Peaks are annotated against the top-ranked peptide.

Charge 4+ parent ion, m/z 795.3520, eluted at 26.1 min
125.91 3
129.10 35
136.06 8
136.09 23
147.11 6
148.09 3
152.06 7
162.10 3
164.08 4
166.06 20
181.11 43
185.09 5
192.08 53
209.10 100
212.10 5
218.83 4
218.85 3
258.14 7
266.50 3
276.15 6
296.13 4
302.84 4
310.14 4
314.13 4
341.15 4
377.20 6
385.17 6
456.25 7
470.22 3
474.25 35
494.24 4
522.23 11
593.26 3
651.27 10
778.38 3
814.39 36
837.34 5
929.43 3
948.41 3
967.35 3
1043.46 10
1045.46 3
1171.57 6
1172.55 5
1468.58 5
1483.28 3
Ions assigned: 147.11 (y1 +K), 276.15 (y2 +E), 377.20 (y3 +T), 474.25 (y4 +P), 814.39 (y7 +PNE), 929.43 (y8 +D), 1043.46 (y9 +N), 1171.57 (y10 +K), 209.10 (b2 +AH), 522.23 (b5 +PSE), 593.26 (b6 +A), 129.10 (y1-H2O), 258.14 (y2-H2O), 456.25 (y4-H2O), 181.11 (a2), 494.24 (a5), 185.09 (internal-PS), 212.10 (internal-PN), 296.13 (internal-PSE-H2O), 314.13 (internal-PSE), 341.15 (internal-PNE), 385.17 (internal-PSEA), 651.27 (internal-PSEAHE)
Candidates, best first:
#1 AHPSEAHEGEEQTSADAM(+15.99)IKNDPNEPTEK (90%)
Mods: oxidation on M18 | Elemental formula: C129H200N38O54S | Calculated mass: 3177.3793 Da | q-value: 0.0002

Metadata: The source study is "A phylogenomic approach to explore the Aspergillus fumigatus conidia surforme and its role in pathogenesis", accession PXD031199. Recorded for this sample: material: conidial surface peptides (trypsin shaving); medium: potato dextrose agar. The digesting enzyme was trypsin. Instrument | Q Exactive HF.